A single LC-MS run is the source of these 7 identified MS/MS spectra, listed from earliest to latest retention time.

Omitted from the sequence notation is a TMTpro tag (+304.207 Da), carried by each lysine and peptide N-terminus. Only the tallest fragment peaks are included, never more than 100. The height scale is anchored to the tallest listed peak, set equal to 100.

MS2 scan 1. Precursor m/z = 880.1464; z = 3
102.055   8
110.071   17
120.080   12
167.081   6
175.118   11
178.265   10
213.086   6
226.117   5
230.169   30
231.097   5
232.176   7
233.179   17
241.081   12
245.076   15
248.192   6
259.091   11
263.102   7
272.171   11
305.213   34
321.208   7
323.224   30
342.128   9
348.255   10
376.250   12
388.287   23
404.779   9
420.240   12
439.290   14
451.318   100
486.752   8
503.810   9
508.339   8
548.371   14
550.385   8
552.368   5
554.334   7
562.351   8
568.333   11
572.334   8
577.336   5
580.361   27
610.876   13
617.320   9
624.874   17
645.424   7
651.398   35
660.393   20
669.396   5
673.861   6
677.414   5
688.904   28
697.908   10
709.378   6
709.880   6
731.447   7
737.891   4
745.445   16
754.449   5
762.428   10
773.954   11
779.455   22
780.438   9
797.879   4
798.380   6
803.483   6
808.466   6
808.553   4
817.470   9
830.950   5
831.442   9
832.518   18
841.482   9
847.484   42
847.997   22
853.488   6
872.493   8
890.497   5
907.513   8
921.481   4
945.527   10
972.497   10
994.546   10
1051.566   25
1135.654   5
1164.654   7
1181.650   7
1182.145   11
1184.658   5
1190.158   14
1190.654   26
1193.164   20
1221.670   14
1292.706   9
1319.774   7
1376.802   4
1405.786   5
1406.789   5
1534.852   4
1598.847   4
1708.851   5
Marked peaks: {"451.318": "y1+ +K", "580.361": "y2+ +E", "651.398": "y3+ +A", "779.455": "y4+ +Q", "907.513": "y5+ +Q", "994.546": "y6+ +S", "1051.566": "y7+ +G", "1164.654": "y8+ +L", "1221.670": "y9+ +G", "1292.706": "y10+ +A", "1405.786": "y11+ +L", "376.250": "b1+ +A", "808.553": "b2+ +K", "404.779": "b2++", "617.320": "b5++ +S[Phospho]EE", "673.861": "b6++ +L", "709.378": "b7++ +A", "737.891": "b8++ +G", "562.351": "y2-H2O+", "762.428": "y4-NH3+", "439.290": "b3-H3PO4++", "503.810": "b4-H3PO4++", "1135.654": "b5-H3PO4+", "568.333": "b5-H3PO4++", "624.874": "b6-H3PO4++", "1319.774": "b7-H3PO4+", "660.393": "b7-H3PO4++", "1376.802": "b8-H3PO4+", "688.904": "b8-H3PO4++", "745.445": "b9-H3PO4++", "773.954": "b10-H3PO4++", "817.470": "b11-H3PO4++", "921.481": "b12-H2O++", "945.527": "b13-H3PO4++", "348.255": "a1+", "847.484": "prec-H3PO4+++", "231.097": "internal EE-CO", "241.081": "internal EE-H2O", "259.091": "internal EE", "102.055": "imm E", "305.213": "whole tag", "709.880": "b7++ isotope", "1406.789": "y11+ isotope"}
Peptide: AKS[Phospho]EELAGLGSQQAEK (firm)
Elemental formula: C92[13C]21H192N23[15N]6O39P
Matched intensity: 52%

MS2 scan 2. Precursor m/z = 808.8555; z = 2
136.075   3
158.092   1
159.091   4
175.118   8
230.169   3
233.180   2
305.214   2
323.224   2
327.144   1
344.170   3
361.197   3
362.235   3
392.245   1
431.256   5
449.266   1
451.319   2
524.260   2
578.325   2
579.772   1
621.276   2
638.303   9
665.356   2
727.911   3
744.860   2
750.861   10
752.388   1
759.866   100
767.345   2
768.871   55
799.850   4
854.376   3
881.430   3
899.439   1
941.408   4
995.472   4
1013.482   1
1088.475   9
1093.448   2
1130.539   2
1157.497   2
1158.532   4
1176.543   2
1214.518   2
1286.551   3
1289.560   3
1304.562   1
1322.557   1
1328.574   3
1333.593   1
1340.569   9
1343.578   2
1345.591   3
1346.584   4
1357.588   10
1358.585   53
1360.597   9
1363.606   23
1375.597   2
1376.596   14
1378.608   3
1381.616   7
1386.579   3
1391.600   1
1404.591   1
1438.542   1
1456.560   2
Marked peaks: {"175.118": "y1+ +R", "361.197": "y2+ +W", "524.260": "y3+ +Y", "638.303": "y4+ +N", "767.345": "y5+ +E", "854.376": "y6+ +S", "941.408": "y7+ +S", "1088.475": "y8+ +F", "362.235": "b1+ +G", "1093.448": "b7+", "158.092": "y1-NH3+", "344.170": "y2-NH3+", "621.276": "y4-NH3+", "1157.497": "y9-H3PO4+", "431.256": "b2-H3PO4+", "578.325": "b3-H3PO4+", "665.356": "b4-H3PO4+", "752.388": "b5-H3PO4+", "881.430": "b6-H3PO4+", "995.472": "b7-H3PO4+", "1158.532": "b8-H3PO4+", "759.866": "prec-H3PO4++", "799.850": "prec-H2O++", "136.075": "imm Y", "159.091": "imm W", "305.214": "whole tag"}
Peptide: GS[Phospho]FSSENYWR (firm)
Elemental formula: C63[13C]7H99N16[15N]2O24P
Matched intensity: 43%

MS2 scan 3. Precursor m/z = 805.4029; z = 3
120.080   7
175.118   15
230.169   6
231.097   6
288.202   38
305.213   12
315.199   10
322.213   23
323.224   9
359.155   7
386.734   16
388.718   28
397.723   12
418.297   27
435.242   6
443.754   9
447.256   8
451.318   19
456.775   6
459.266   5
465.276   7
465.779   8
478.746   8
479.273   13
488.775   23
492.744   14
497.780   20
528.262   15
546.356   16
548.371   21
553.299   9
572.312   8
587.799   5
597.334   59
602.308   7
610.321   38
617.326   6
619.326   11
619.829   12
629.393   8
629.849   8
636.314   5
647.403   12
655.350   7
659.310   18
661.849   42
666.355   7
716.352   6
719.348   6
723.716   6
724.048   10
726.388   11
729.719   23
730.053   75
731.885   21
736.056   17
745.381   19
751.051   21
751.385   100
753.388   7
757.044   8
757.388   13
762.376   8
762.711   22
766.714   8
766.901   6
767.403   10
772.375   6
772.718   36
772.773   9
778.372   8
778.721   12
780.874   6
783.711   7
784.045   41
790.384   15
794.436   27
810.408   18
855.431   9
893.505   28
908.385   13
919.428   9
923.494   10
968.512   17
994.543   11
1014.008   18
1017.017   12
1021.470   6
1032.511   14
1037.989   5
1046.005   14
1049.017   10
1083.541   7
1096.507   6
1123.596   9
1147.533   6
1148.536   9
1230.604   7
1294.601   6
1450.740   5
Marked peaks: {"175.118": "y1+ +R", "288.202": "y2+ +L", "597.334": "y5+ +PPD", "908.385": "y8+ +GSS[Phospho]", "1021.470": "y9+ +L", "418.297": "b1+ +I", "546.356": "b2+ +Q", "647.403": "b3+ +T", "794.436": "b4+ +M[Oxidation]", "893.505": "b5+ +V", "1123.596": "b7+ +TE", "666.355": "y6-H3PO4+", "753.388": "y7-H3PO4+", "810.408": "y8-H3PO4+", "923.494": "y9-H3PO4+", "629.393": "b3-H2O+", "359.155": "internal TEQ", "305.213": "whole tag"}
Peptide: IQTM[Oxidation]VTEQAALGSS[Phospho]PPDLR (good)
Elemental formula: C93[13C]7H170N25[15N]2O37PS
Matched intensity: 21%

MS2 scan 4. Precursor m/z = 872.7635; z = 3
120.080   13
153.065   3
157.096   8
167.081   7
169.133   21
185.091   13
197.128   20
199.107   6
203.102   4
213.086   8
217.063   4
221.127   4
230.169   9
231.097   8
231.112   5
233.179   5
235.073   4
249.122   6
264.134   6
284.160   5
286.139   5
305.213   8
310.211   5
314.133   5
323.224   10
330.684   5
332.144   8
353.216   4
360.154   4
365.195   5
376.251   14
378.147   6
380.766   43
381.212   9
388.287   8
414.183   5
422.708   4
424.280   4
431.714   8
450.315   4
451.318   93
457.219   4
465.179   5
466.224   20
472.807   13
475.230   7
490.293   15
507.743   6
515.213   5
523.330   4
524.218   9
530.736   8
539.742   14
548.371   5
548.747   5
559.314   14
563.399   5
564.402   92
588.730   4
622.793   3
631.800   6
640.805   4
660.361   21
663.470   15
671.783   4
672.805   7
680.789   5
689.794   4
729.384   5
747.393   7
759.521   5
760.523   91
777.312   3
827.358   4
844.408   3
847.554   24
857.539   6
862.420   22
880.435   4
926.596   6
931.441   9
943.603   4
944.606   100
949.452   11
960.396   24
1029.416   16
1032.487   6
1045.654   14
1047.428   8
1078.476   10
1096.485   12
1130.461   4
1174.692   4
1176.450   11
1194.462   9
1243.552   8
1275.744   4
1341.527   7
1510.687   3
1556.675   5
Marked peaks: {"451.318": "y1+ +K", "564.402": "y2+ +L", "663.470": "y3+ +V", "760.523": "y4+ +P", "380.766": "y4++", "847.554": "y5+ +S", "424.280": "y5++", "944.606": "y6+ +P", "472.807": "y6++", "1045.654": "y7+ +T", "523.330": "y7++", "1174.692": "y8+ +E", "1275.744": "y9+ +T", "376.251": "b1+ +A", "490.293": "b2+ +N", "960.396": "b6+", "1047.428": "b7+ +S", "1194.462": "b8+ +M[Oxidation]", "1341.527": "b9+ +F", "926.596": "y6-H2O+", "559.314": "b3-H3PO4+", "660.361": "b4-H3PO4+", "747.393": "b5-H3PO4+", "827.358": "b5-H2O+", "862.420": "b6-H3PO4+", "949.452": "b7-H3PO4+", "1029.416": "b7-H2O+", "1096.485": "b8-H3PO4+", "1130.461": "b8-CH4SO+", "1176.450": "b8-H2O+", "1243.552": "b9-H3PO4+", "157.096": "internal PS-CO", "167.081": "internal PS-H2O", "169.133": "internal PV-CO", "185.091": "internal PS", "197.128": "internal PV", "199.107": "internal TP", "203.102": "internal TE-CO", "213.086": "internal TE-H2O", "217.063": "internal SM[Oxidation]-H2O", "221.127": "internal FT-CO", "231.097": "internal TE", "231.112": "internal FT-H2O", "235.073": "internal SM[Oxidation]", "249.122": "internal FT", "284.160": "internal SPV", "286.139": "internal TPS", "310.211": "internal PVL", "314.133": "internal TET-H2O", "332.144": "internal TET", "381.212": "internal PSPV", "120.080": "imm F", "305.213": "whole tag"}
Peptide: ANS[Phospho]TSDSM[Oxidation]FTETPSPVLK (good); alternatively ANST[Phospho]SDSM[Oxidation]FTETPSPVLK (speculative)
The peaks do not settle the modification site.
Elemental formula: C97[13C]14H181N22[15N]4O41PS
Matched intensity: 76%

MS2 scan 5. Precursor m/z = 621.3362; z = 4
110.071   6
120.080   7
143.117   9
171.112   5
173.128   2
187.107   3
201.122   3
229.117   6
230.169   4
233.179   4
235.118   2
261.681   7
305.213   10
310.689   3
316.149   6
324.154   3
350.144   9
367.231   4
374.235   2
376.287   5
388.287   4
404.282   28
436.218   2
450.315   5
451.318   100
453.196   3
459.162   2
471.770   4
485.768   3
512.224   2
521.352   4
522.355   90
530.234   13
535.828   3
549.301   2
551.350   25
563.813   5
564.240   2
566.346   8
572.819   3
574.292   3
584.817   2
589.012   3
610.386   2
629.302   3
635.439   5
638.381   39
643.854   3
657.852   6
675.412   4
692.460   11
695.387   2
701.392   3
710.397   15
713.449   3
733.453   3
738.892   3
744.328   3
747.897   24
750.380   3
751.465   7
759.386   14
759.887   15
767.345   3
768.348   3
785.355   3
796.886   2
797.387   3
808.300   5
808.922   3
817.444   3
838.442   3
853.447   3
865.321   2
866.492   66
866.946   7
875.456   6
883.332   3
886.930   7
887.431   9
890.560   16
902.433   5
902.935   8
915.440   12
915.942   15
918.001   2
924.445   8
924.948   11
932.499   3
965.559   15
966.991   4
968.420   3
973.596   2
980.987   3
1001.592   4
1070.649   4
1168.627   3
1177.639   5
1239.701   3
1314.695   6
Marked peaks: {"451.318": "y1+ +K", "522.355": "y2+ +A", "261.681": "y2++", "635.439": "y3+ +L", "692.460": "y4+ +G", "890.560": "y6+ +PT", "1168.627": "y8+ +PT[Phospho]", "584.817": "y8++", "759.386": "y11++ +PDH", "808.922": "y12++ +V", "404.282": "b1+ +V", "551.350": "b2+ +F", "638.381": "b3+ +S", "751.465": "b4+ +L", "866.492": "b5+ +D", "965.559": "b6+ +V", "1177.639": "b8+ +PD", "1314.695": "b9+ +H", "657.852": "b9++", "796.886": "b11++ +PT[Phospho]", "924.445": "b14++ +PTG", "980.987": "b15++ +L", "973.596": "y7-H3PO4+", "1070.649": "y8-H3PO4+", "535.828": "y8-H3PO4++", "710.397": "y11-H3PO4++", "750.380": "y11-H2O++", "817.444": "y13-H3PO4++", "733.453": "b4-H2O+", "747.897": "b11-H3PO4++", "886.930": "b13-H2O++", "875.456": "b14-H3PO4++", "915.440": "b14-H2O++", "376.287": "a1+", "610.386": "a3+", "143.117": "internal GL-CO", "171.112": "internal GL", "173.128": "internal SL-CO", "201.122": "internal SL", "229.117": "internal LD", "235.118": "internal HP", "316.149": "internal SLD", "350.144": "internal PDH", "110.071": "imm H", "120.080": "imm F", "305.213": "whole tag", "759.887": "y11++ isotope", "797.387": "b11++ isotope", "887.431": "b13-H2O++ isotope", "915.942": "b14-H2O++ isotope", "924.948": "b14++ isotope"}
Peptide: VFSLDVPDHPT[Phospho]PTGLAK (firm)
Elemental formula: C98[13C]14H179N22[15N]4O34P
Matched intensity: 79%

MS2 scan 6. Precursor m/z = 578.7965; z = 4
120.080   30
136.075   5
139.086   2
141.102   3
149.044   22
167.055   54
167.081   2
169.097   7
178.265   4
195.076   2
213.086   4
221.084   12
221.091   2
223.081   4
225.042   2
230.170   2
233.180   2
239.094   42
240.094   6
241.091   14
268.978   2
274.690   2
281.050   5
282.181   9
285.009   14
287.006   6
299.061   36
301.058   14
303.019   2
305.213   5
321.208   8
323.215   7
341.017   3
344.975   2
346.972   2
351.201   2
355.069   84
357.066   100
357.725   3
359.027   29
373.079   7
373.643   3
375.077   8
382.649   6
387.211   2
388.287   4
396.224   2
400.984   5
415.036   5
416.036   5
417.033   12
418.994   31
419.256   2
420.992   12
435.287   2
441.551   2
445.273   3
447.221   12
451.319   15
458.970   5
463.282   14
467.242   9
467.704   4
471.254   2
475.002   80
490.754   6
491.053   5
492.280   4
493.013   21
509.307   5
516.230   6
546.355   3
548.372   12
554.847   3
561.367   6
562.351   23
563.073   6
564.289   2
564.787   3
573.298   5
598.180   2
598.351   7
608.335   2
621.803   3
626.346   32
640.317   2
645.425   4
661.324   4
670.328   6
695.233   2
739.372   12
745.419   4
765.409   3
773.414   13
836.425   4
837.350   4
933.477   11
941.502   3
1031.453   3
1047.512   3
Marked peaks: {"573.298": "y5+", "837.350": "y7+ +PS[Phospho]", "467.704": "y8++ +P", "1031.453": "y9+ +P", "516.230": "y9++", "463.282": "b2+ +GT", "626.346": "b3+ +Y", "773.414": "b4+ +F", "941.502": "b6+ +PA", "739.372": "y7-H3PO4+", "836.425": "y8-H3PO4+", "933.477": "y9-H3PO4+", "467.242": "y9-H3PO4++", "1047.512": "y10-H3PO4+", "445.273": "b2-H2O+", "608.335": "b3-H2O+", "435.287": "a2+", "598.351": "a3+", "745.419": "a4+", "120.080": "imm F", "136.075": "imm Y", "305.213": "whole tag"}
Peptide: GTYFPAILNPPPS[Phospho]PATER (good)
Elemental formula: C97[13C]7H160N23[15N]2O32P
Matched intensity: 17%

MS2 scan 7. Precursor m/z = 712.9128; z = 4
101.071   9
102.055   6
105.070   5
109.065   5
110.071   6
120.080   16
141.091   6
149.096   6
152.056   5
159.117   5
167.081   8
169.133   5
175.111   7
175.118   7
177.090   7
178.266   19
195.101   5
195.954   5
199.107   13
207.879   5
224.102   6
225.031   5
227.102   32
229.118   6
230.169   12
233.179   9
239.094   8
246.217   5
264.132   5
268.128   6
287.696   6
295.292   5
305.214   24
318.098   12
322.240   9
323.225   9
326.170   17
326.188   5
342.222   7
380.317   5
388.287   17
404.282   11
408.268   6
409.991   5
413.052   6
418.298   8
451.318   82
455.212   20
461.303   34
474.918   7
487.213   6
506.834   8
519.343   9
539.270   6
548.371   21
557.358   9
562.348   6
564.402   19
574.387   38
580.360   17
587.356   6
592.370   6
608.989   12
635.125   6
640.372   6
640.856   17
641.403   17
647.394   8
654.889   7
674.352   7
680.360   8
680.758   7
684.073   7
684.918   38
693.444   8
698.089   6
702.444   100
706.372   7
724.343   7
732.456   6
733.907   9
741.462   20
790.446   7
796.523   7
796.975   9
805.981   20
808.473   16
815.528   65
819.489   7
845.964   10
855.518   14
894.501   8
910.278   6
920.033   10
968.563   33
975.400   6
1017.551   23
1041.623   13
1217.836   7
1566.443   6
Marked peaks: {"580.360": "y2+ +KE", "506.834": "y3++ +K", "557.358": "y4++ +T", "640.856": "y5++ +S[Phospho]", "733.907": "y7++ +SV", "790.446": "y8++ +L", "1017.551": "y12++", "404.282": "b1+ +V", "461.303": "b2+ +G", "574.387": "b3+ +I", "702.444": "b4+ +Q", "815.528": "b5+ +L", "1041.623": "b7+ +PE", "562.348": "y2-H2O+", "641.403": "y6-H3PO4++", "684.918": "y7-H3PO4++", "741.462": "y8-H3PO4++", "805.981": "y9-H3PO4++", "845.964": "y9-H2O++", "855.518": "y10-H3PO4++", "920.033": "y11-H3PO4++", "968.563": "y12-H3PO4++", "199.107": "internal PE-CO", "227.102": "internal PE", "229.118": "internal EV", "326.170": "internal PEV", "455.212": "internal PEVE", "101.071": "imm Q", "102.055": "imm E", "305.214": "whole tag"}
Peptide: VGIQLPEVELSVS[Phospho]TKKE (good); alternatively VGIQLPEVELSVST[Phospho]KKE (speculative)
The peaks do not settle the modification site.
Elemental formula: C106[13C]21H218N23[15N]6O40P
Matched intensity: 51%

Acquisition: Phosphoproteomics runs (pSer/pThr/pTyr) of TMT-labelled multiplexed samples, acquired in several TMT batches, each fractionated before LC-MS. Recorded for this sample: fraction: 1. Proteolysis was carried out with trypsin. Frag. method: HCD.